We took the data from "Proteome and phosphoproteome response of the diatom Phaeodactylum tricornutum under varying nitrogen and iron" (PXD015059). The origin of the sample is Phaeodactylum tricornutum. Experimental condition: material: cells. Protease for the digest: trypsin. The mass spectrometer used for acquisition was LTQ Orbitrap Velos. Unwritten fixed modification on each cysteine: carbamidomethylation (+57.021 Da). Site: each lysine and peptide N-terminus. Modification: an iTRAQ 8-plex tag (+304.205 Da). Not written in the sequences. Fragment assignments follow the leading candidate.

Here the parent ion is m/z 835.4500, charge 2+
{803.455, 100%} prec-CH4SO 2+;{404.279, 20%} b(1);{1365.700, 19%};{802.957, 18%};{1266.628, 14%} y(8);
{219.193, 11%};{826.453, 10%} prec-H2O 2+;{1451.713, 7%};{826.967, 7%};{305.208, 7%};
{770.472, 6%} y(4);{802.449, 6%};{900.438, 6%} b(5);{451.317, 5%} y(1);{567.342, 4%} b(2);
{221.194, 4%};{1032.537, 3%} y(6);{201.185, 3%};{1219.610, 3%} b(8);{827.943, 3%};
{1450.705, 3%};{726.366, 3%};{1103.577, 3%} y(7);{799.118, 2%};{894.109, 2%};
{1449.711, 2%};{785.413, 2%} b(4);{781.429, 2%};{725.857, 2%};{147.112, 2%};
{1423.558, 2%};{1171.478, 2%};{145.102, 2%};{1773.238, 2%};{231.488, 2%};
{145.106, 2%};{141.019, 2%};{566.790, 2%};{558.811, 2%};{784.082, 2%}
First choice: VYAM(+15.99)DFTAK 0.99
Mods: oxidation on M4 | Calculated monoisotopic mass: 1668.9007 Da | Mass error: -9.1 ppm | Matched intensity: 59% | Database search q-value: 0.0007 | Protein: Uncharacterized protein (PHATRDRAFT_50451, B7GE59) | Taxon: Phaeodactylum tricornutum | Observed mass: 1668.885 Da